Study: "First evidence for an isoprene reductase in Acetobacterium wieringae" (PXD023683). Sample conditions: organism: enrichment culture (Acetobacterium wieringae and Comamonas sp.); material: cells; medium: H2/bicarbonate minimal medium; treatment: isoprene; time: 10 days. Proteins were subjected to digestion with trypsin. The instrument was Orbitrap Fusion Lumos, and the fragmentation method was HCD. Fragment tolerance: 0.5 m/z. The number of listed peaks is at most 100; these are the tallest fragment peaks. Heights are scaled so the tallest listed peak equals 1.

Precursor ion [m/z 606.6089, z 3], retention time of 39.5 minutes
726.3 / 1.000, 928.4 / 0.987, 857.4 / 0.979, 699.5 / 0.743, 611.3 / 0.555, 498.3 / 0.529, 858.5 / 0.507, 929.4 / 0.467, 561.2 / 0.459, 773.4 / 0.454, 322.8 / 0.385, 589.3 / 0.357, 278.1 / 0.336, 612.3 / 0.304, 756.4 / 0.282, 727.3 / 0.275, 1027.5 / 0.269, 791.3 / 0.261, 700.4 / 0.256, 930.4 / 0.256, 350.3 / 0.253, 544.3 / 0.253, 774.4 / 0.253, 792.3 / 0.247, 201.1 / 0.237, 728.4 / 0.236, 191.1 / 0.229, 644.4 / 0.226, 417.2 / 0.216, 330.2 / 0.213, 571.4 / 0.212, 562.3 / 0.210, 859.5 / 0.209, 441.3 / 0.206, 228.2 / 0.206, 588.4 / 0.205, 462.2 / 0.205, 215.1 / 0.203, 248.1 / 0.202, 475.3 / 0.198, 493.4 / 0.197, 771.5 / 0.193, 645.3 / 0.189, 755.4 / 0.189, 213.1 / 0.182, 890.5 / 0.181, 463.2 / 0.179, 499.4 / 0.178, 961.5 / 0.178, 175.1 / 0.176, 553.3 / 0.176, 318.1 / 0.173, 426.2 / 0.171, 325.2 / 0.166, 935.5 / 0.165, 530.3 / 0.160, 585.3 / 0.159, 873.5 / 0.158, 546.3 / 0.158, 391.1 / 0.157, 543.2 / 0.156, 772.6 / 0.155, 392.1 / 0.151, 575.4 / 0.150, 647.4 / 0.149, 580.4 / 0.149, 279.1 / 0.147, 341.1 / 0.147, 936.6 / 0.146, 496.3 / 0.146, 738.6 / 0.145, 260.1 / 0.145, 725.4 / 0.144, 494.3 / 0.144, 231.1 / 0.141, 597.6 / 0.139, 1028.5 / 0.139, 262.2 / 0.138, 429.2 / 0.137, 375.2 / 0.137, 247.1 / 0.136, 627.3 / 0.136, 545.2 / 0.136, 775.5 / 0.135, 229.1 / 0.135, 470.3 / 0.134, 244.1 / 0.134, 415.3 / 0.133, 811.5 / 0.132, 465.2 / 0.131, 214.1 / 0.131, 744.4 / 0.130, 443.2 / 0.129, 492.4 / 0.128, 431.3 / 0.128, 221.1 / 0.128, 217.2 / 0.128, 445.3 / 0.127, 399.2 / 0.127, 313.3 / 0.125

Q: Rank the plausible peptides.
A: SMENVTEVAMDLGYMK (prob. 99%)

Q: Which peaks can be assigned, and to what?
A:
  278.1 y2
  498.3 y4
  611.3 y5
  726.3 y6
  857.4 y7
  928.4 y8
  1027.5 y9
  462.2 b4
  561.2 b5
  791.3 b7
  961.5 b9
  260.1 y2-H2O
  201.1 b2-H2O
  543.2 b5-H2O
  544.3 b5-NH3
  191.1 a2
  499.4 y4 13C
  562.3 b5 13C
  727.3 y6 13C
  858.5 y7 13C
  929.4 y8 13C
  1028.5 y9 13C

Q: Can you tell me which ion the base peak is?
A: The identity of the m/z 726.3 peak is y6: the last 6 residues (DLGYMK), charge 1+.

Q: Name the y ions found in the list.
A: y2, y4, y5, y6, y7, y8 and y9.

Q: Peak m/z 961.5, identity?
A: It is b9 at m/z 961.5: the first 9 residues (SMENVTEVA), charge 1+.